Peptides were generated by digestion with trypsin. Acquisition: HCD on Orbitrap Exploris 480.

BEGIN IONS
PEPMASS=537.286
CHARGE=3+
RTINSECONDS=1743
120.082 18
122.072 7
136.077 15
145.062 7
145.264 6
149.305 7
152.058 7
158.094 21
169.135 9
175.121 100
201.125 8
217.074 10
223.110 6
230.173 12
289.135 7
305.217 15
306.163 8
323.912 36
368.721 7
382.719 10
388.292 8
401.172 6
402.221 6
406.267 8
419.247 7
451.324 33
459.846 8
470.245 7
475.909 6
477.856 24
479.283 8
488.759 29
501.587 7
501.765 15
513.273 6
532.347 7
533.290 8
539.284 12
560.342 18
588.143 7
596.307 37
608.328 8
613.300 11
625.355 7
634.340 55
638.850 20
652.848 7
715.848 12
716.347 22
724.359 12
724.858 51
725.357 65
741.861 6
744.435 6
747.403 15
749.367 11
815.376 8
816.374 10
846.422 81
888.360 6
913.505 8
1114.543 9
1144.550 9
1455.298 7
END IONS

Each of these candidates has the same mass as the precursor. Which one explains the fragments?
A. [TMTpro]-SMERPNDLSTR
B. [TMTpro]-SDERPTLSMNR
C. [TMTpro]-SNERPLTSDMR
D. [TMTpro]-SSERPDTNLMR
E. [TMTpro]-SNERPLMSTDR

D
Matched ions (b and y): 1 for A, 1 for B, 3 for C, 15 for D and 1 for E.

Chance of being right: 99%
Matched peaks:
y1-NH3 158.09
y1 175.12
y2-NH3 289.14
cleaved tag 305.22
y2 306.16
b4++ 382.72
y3-NH3 402.22
y3 419.25
b2 479.28
b6++ 488.76
y8++ 501.77
y4 533.29
b7++ 539.28
b8++ 596.31
b3 608.33
y5 634.34
b9++ 652.85
b4-NH3 747.40
y6 749.37
y7 846.42
y9-NH3 1114.54